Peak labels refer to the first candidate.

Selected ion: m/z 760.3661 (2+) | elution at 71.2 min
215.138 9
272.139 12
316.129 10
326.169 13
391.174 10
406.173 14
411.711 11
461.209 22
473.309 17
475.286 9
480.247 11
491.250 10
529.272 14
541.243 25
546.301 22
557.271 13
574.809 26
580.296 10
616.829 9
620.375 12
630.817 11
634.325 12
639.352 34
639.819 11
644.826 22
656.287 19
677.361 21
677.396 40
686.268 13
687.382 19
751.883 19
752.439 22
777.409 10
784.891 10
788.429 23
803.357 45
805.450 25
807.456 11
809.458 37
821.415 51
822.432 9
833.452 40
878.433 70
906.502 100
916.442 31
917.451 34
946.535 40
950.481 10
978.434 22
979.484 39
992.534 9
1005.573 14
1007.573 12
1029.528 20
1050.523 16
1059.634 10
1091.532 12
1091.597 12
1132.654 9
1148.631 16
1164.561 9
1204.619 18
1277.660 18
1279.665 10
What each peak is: -
Peptide: unknown
Measured neutral mass: 1518.718 Da

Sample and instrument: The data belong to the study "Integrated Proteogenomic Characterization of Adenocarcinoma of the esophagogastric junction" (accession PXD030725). The sample is from Homo sapiens. Sample conditions: material: esophagogastric junction tissue. The peptides come from proteins digested with trypsin. Data acquired on autoflex.